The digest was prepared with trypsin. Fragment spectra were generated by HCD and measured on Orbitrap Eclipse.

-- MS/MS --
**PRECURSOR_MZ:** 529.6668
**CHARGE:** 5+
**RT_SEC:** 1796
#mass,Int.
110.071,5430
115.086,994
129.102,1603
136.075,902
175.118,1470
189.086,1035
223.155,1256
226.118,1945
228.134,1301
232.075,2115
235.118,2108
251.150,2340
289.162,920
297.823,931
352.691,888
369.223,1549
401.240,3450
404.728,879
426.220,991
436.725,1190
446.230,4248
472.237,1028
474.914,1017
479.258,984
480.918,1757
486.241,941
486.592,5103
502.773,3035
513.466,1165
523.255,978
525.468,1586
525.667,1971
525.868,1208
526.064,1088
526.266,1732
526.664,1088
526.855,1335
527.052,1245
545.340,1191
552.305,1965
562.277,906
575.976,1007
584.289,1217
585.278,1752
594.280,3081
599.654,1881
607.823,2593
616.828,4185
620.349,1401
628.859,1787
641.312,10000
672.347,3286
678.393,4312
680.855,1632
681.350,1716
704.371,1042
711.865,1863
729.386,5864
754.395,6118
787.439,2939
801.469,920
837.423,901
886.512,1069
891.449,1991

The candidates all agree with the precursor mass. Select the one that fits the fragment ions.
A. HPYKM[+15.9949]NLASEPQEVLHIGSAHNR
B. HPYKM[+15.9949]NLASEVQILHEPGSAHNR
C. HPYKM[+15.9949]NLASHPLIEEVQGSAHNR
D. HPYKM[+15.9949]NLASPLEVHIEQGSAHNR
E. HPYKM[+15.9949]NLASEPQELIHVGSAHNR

It's A: HPYKM[+15.9949]NLASEPQEVLHIGSAHNR.

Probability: 0.99
Annotation: y(1) (175.118) | y(2) (289.162) | y(3) (426.220) | y(5) (584.289) | y(6) (641.312) | y(7) (754.395) | y(8) (891.449) | y(8)^2+ (446.230) | y(8)^3+ (297.823) | y(9)^2+ (502.773) | y(10)^2+ (552.305) | y(11)^2+ (616.828) | y(12)^2+ (680.855) | y(13)^2+ (729.386) | y(13)^3+ (486.592) | y(15)^2+ (837.423) | b(2) (235.118) | b(8)^2+ (486.241) | b(10)^2+ (594.280) | y(11)-H2O^2+ (607.823) | y(12)-NH3^2+ (672.347) | b(10)-H2O^2+ (585.278) | p-H2O^5+ (526.064) | p-NH3^5+ (526.266) | int LH-CO (223.155) | int PQ (226.118) | int NL (228.134) | int LH (251.150) | int EVLH (479.258) | int PQEVLH (704.371) | imm(H) (110.071) | imm(Y) (136.075) | y(12)^2+ isotope (681.350)